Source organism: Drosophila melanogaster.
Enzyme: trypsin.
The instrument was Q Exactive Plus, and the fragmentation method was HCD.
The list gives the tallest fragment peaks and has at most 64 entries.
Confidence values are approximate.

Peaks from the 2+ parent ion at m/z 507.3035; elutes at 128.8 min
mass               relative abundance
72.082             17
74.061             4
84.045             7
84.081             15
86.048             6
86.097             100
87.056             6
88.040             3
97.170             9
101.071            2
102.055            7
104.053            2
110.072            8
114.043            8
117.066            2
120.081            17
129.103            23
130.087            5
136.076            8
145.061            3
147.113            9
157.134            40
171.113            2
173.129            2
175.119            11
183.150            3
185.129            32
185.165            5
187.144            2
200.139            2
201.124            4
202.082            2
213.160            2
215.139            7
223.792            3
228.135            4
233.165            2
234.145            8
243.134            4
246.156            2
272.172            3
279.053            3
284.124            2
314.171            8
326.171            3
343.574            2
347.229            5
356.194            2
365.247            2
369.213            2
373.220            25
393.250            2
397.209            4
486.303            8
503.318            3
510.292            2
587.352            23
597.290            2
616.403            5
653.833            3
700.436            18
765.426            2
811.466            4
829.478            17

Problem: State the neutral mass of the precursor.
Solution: 1012.592 Da [(m/z − 1.00728) × 2].

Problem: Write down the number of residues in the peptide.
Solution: Residues: 9.

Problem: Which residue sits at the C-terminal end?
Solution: R (arginine).

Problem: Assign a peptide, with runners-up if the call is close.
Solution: {"ALELTIPTR": 0.99}

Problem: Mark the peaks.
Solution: 74.061 = immonium T, 84.045 = immonium E-18, 86.097 = immonium L/I, 102.055 = immonium E, 157.134 = a2, 175.119 = y1, 185.129 = b2, 187.144 = int LT-28, 215.139 = int LT, 243.134 = int LE, 314.171 = b3, 356.194 = y3-17, 373.220 = y3, 486.303 = y4, 510.292 = b5-18, 587.352 = y5, 700.436 = y6, 811.466 = y7-18, 829.478 = y7

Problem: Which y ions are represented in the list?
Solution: y1, y3, y4, y5, y6 and y7.

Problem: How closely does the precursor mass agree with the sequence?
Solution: Expected m/z 507.3031; deviation +0.7 ppm.

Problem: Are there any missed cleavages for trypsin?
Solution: There are none.

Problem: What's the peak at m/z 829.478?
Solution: The m/z 829.478 peak is y7, meaning the last 7 residues (ELTIPTR), charge 1+.